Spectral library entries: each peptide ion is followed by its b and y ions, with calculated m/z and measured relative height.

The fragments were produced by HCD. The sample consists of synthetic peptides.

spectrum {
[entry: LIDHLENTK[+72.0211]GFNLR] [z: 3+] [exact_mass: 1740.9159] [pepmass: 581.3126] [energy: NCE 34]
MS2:
175.12=420(y1) 227.18=133(b2)
240.13=45(b4^2) 288.20=92(y2)
402.25=89(y3) 479.26=119(b4)
549.31=140(y4) 592.35=112(b5)
606.34=1000(y5) 632.34=27(y10^2)
721.39=106(b6) 806.45=193(y6)
835.43=67(b7) 907.50=49(y7)
936.48=135(b8)
}

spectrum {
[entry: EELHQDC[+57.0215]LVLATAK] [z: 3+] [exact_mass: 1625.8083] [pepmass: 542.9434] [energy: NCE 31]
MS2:
147.11=234(y1) 218.15=276(y2)
252.16=106(y5^2) 259.09=41(b2)
301.70=40(y6^2) 319.20=289(y3)
390.23=482(y4) 456.68=42(b7^2)
495.77=2(y9^2) 503.32=1000(y5)
509.24=57(b4) 513.22=8(b8^2)
602.39=602(y6) 628.33=52(y11^2)
637.29=23(b5) 684.87=75(y12^2)
705.34=4(b12^2) 715.47=117(y7)
749.39=23(y13^2) 752.32=74(b6)
875.50=24(y8) 912.35=210(b7)
1025.44=126(b8) 1118.59=24(y10)
1124.50=71(b9)
}

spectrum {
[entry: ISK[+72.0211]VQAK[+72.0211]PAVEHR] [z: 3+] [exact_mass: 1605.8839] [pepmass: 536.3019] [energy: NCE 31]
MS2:
175.12=257(y1) 201.12=215(b2)
312.18=143(y2) 314.69=11(b5^2)
350.21=5(b6^2) 354.69=165(y6^2)
401.24=101(b3) 441.22=80(y3)
454.75=24(y7^2) 500.31=144(b4)
534.31=4(b9^2) 540.29=96(y4)
554.30=39(y9^2) 603.83=34(y10^2)
611.33=110(y5) 628.37=66(b5)
648.36=10(b11^2) 699.40=76(b6)
703.89=22(y11^2) 708.38=1000(y6)
747.41=66(y12^2) 899.52=2(b7)
908.49=74(y7) 979.53=57(y8)
1107.59=36(y9) 1206.66=14(y10)
}

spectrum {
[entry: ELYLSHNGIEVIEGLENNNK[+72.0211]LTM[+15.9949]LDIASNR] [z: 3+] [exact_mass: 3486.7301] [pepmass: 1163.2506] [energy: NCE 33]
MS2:
175.12=622(y1) 243.13=182(b2)
289.16=99(y2) 376.19=530(y3)
406.20=141(b3) 429.21=91(b7^2)
447.23=1000(y4) 560.32=611(y5)
575.30=86(y10^2) 675.34=494(y6)
743.37=120(b6) 788.43=298(y7)
857.42=243(b7) 914.44=241(b8)
935.46=208(y8) 1027.52=235(b9)
1036.51=778(y9) 1149.59=586(y10)
1156.56=489(b10) 1255.63=464(b11)
1349.71=152(y11) 1368.72=348(b12)
1497.76=255(b13) 1554.78=148(b14)
1691.84=152(y14)
}

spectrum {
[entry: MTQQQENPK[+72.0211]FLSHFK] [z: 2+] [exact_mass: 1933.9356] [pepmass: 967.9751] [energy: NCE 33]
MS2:
147.11=223(y1) 233.10=103(b2)
294.18=191(y2) 361.15=77(b3)
431.24=298(y3) 489.21=163(b4)
518.27=429(y4) 538.30=126(y8^2)
631.36=266(y5) 746.31=53(b6)
778.42=302(y6) 978.54=97(y7)
1075.59=1000(y8) 1189.64=357(y9)
1318.68=306(y10) 1446.74=172(y11)
}

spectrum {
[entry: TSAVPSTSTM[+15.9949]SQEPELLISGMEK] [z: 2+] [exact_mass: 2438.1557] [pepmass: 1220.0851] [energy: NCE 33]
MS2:
147.11=162(y1) 189.09=112(b2)
260.12=763(b3) 359.19=148(b4)
407.20=114(y3) 464.22=273(y4)
551.25=731(y5) 664.33=496(y6)
777.42=267(y7) 992.47=97(y18^2)
1019.54=93(y9) 1040.99=278(y19^2)
1116.60=1000(y10) 1245.64=166(y11)
1460.73=287(y13)
}

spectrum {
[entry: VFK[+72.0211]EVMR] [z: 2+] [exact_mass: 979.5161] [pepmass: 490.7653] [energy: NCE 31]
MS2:
175.12=317(y1) 247.14=131(b2)
306.16=104(y2) 367.70=167(y5^2)
403.71=3(b6^2) 405.23=174(y3)
441.23=287(y6^2) 447.26=129(b3)
534.27=618(y4) 576.30=30(b4)
734.39=1000(y5) 881.45=265(y6)
}

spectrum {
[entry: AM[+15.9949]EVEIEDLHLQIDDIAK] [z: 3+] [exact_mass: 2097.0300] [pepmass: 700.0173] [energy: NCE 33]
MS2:
147.11=754(y1) 218.15=538(y2)
219.08=1000(b2) 331.23=317(y3)
348.12=808(b3) 446.26=278(y4)
447.19=125(b4) 526.79=300(y9^2)
561.29=207(y5) 583.33=216(y10^2)
640.85=168(y11^2) 674.37=218(y6)
705.37=371(y12^2) 761.91=353(y13^2)
802.43=355(y7) 826.43=591(y14^2)
875.96=289(y15^2) 915.51=712(y8)
940.49=255(y16^2) 1052.57=540(y9)
1165.66=157(y10) 1280.68=249(y11)
1409.73=290(y12) 1522.81=102(y13)
1651.85=67(y14)
}

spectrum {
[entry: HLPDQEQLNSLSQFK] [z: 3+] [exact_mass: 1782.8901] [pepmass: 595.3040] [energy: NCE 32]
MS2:
147.11=128(y1) 251.15=1000(b2)
294.18=63(y2) 355.20=23(y6^2)
360.67=36(b6^2) 422.24=45(y3)
424.70=18(b7^2) 463.23=43(b4)
509.27=177(y4) 538.26=8(b9^2)
591.29=166(b5) 622.36=51(y5)
709.39=138(y6) 720.33=145(b6)
819.40=560(b14^2) 823.43=381(y7)
848.39=290(b7) 936.51=107(y8)
961.47=44(b8) 1321.67=8(y11)
}

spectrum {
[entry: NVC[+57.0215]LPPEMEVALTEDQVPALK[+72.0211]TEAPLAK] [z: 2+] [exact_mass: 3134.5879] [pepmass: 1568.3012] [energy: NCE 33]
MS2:
214.12=301(b2) 428.29=627(y4)
499.32=466(y5) 729.41=292(y7)
929.53=226(y8) 1210.70=1000(y11)
}

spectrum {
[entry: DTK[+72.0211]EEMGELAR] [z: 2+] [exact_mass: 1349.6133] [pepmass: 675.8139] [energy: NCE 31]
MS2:
175.12=290(y1) 217.08=146(b2)
246.16=184(y2) 359.24=163(y3)
403.20=2(y7^2) 417.20=222(b3)
488.28=65(y4) 545.30=527(y5)
546.24=86(b4) 567.78=198(y9^2)
618.30=20(y10^2) 676.34=989(y6)
805.39=799(y7) 806.32=4(b6)
863.35=9(b7) 934.43=1000(y8)
992.39=9(b8) 1134.55=196(y9)
1176.51=1(b10)
}

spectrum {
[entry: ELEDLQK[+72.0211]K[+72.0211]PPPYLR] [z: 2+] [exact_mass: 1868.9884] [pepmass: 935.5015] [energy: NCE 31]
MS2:
175.12=100(y1) 243.13=83(b2)
288.20=39(y2) 372.18=34(b3)
451.27=15(y3) 487.20=62(b4)
548.32=50(y4) 645.37=96(y5)
692.40=5(y10^2) 728.35=9(b6)
742.42=1000(y6) 848.45=2(b13^2)
928.46=54(b7) 942.54=185(y7)
1128.58=32(b8) 1142.66=106(y8)
1270.72=70(y9) 1383.80=29(y10)
1498.83=18(y11) 1627.87=7(y12)
}